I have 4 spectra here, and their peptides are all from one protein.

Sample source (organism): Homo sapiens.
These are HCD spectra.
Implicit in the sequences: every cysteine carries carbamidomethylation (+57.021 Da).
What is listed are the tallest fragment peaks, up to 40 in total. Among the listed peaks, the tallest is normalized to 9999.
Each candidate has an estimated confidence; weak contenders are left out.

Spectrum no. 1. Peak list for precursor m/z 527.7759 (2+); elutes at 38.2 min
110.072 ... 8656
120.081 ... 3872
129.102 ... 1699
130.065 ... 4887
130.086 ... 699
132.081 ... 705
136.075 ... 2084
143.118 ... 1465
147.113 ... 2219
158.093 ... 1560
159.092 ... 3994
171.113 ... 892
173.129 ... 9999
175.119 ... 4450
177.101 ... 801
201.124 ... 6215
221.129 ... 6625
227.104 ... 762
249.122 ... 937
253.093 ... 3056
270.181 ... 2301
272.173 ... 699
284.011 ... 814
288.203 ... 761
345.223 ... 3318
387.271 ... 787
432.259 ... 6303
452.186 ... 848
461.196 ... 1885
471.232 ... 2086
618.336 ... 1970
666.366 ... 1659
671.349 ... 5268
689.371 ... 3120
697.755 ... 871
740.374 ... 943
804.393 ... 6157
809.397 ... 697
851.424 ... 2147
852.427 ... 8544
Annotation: H immonium (110.072), y1-NH3 (158.093), W immonium (159.092), y1 (175.119), y2 (288.203), y3 (345.223), y4 (432.259), y8++ (471.232), y5 (618.336), y6 (689.371), y7 (804.393)
Interpretation: IHDAWSGLR, 0.99

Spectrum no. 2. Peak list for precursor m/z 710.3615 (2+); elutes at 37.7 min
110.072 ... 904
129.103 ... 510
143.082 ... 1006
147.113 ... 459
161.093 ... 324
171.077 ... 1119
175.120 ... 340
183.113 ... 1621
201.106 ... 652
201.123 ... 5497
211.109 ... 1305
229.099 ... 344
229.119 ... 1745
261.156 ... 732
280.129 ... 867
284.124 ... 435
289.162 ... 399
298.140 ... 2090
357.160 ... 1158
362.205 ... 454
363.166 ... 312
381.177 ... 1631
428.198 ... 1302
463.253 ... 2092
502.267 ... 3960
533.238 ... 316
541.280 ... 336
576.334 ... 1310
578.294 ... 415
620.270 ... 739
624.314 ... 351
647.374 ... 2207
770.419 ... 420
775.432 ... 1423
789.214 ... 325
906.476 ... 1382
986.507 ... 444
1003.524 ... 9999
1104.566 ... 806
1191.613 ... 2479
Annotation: y1-H2O (129.103), y1 (147.113), internal PM-CO (201.106), a2 (201.123), b2-H2O (211.109), internal PM (229.099), b2 (229.119), y2 (261.156), b3-H2O (298.140), internal PMQ (357.160), y3 (362.205), internal PMQA (428.198), y4 (463.253), y9++ (502.267), internal PMQAL (541.280), y5 (576.334), y6 (647.374), y7 (775.432), y8 (906.476), y9-NH3 (986.507), y9 (1003.524), y10 (1104.566), y11 (1191.613)
Interpretation: EVSTPMQALTTNK, 0.99

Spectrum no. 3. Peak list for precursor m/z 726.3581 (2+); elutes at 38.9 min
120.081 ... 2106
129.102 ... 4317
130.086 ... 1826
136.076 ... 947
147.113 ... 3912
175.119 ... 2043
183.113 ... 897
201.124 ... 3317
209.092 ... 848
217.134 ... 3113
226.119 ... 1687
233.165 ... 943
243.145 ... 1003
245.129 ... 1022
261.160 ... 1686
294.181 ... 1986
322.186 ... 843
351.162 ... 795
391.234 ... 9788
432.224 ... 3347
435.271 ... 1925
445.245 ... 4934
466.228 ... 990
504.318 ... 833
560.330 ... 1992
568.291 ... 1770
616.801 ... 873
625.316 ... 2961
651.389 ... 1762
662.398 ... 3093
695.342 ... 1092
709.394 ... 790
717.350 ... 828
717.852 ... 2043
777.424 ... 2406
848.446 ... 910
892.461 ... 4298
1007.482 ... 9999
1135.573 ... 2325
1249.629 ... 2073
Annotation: F immonium (120.081), y1 (175.119), internal LF-CO (233.165), internal NK (243.145), internal LF (261.160), y2 (322.186), y3 (435.271), b4 (445.245), y9++ (568.291), y10-NH3++ (616.801), y10++ (625.316), y5 (662.398), precursor-H2O++ (717.350), precursor-NH3++ (717.852), y6 (777.424), y7 (892.461), y8 (1007.482), y9 (1135.573), y10 (1249.629)
Interpretation: TTNKDDDNILFR, 0.99

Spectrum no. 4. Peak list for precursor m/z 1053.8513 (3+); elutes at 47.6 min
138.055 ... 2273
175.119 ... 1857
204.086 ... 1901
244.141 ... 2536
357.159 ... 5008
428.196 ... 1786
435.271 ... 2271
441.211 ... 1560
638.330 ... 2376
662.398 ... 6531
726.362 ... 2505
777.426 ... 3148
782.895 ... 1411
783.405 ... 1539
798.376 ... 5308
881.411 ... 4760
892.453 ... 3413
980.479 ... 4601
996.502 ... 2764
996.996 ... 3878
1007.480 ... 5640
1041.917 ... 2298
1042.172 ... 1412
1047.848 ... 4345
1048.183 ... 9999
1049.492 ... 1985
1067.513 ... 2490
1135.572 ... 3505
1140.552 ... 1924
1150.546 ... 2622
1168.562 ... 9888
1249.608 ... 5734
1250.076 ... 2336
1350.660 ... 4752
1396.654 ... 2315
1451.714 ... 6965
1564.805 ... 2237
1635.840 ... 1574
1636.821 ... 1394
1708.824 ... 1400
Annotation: y1 (175.119), b2 (244.141), internal PMQ (357.159), internal PMQA (428.196), y3 (435.271), b8++ (441.211), b6 (638.330), y5 (662.398), y12++ (726.362), y6 (777.426), y13++ (782.895), b15++ (798.376), b8 (881.411), y7 (892.453), b9 (980.479), y17++ (996.502), y17++ 13C (996.996), y8 (1007.480), precursor-H2O+++ (1047.848), precursor-NH3+++ (1048.183), b10-H2O (1049.492), b10 (1067.513), y9 (1135.572), b11-H2O (1150.546), b11 (1168.562), y10 (1249.608), y11 (1350.660), b13 (1396.654), y12 (1451.714), y13 (1564.805), y14 (1635.840), b16 (1708.824)
Interpretation: RSPPAENEVSTPMQALTTNKDDDNILFR, 0.99

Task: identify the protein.
Interleukin-6 receptor subunit alpha (IL6R, P08887).

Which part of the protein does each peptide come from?
IHDAWSGLR (279-287), RSPPAENEVSTPMQALTTNKDDDNILFR (319-346), EVSTPMQALTTNK (326-338), TTNKDDDNILFR (335-346).

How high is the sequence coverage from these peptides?
Covered residues: 37/468 (8%).